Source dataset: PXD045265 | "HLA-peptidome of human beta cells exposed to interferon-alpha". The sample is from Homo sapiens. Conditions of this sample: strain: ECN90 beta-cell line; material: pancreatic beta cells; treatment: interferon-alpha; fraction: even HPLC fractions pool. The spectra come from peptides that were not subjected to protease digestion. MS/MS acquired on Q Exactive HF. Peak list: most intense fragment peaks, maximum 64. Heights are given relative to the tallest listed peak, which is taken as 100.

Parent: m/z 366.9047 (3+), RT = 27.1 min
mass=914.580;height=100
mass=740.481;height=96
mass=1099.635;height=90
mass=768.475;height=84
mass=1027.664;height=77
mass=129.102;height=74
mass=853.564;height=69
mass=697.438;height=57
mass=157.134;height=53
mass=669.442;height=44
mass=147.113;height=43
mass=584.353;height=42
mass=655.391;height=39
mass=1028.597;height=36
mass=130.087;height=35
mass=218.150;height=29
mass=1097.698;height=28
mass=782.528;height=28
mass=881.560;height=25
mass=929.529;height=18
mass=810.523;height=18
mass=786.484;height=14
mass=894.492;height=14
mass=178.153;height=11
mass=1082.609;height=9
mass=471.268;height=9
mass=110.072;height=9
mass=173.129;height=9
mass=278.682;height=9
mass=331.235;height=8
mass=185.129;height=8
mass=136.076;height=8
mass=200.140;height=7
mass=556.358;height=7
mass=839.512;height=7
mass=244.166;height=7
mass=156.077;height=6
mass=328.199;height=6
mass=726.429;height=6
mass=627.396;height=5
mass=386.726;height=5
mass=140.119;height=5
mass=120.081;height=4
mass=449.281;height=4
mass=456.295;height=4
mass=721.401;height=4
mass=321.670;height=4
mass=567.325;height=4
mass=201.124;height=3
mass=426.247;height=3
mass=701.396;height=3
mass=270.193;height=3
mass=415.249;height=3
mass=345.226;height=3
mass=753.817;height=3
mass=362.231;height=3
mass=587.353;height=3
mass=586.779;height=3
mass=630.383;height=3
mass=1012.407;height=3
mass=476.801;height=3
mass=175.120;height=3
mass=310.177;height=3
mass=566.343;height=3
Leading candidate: ALKRGEIIAK [99%]
Theoretical neutral mass: 1097.6921 Da | Backbone bonds with an ion: 8 of 9 | Protein match: Heterogeneous nuclear ribonucleoprotein M (HNRNPM, P52272) | Protein positions: 379-388 | Precursor neutral mass: 1097.692 Da
Peak labels:
m/z 147.11: y1
m/z 218.15: y2
m/z 331.24: y3
m/z 630.38: y6
m/z 786.48: y7
m/z 914.58: y8
m/z 1027.66: y9
m/z 185.13: b2
m/z 655.39: b6
m/z 328.20: b6^2+
m/z 768.48: b7
m/z 881.56: b8
m/z 476.80: b9^2+
m/z 129.10: y1-H2O
m/z 130.09: y1-NH3
m/z 200.14: y2-H2O
m/z 201.12: y2-NH3
m/z 449.28: y8-NH3^2+
m/z 157.13: a2
m/z 627.40: a6
m/z 740.48: a7
m/z 853.56: a8
m/z 471.27: int KRGE